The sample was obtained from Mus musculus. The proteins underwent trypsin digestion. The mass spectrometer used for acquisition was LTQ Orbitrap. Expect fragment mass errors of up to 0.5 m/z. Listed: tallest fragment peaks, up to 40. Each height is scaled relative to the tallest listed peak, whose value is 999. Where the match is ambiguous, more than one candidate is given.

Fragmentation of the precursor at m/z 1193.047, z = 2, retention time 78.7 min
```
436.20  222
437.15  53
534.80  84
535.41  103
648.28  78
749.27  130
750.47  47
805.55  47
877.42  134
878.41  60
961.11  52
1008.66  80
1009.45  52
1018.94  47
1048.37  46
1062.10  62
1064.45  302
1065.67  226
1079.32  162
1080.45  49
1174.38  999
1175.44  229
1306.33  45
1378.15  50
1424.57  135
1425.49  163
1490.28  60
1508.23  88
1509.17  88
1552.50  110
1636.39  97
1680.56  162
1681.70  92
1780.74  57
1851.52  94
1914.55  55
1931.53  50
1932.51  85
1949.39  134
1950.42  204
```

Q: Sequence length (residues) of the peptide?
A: Residue count: 21.

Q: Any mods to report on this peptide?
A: No.

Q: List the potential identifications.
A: MMSQQVQQSEEAMQTLVSSSR [99%]

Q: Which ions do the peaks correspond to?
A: y4 436.20, y6 648.28, y7 749.27, y8 877.42, y10 1079.32, y13 1424.57, y14 1552.50, y15 1680.56, y19 2+ 1062.10, b8 961.11, b9 1048.37, b11 1306.33, b13 1508.23, b14 1636.39, b13-H2O 1490.28, b17-H2O 1931.53, b17-NH3 1932.51, y4 iso1 437.15, y8 iso1 878.41, y10 iso1 1080.45, b13 iso1 1509.17, y15 iso1 1681.70

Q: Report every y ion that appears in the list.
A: y4, y6, y7, y8, y10, y13, y14, y15 and y19.

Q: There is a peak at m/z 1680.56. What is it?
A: m/z 1680.56 is assigned as y15, that is, the last 15 residues (QQSEEAMQTLVSSSR), charge 1+.

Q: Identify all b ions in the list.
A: b8, b9, b11, b13 and b14.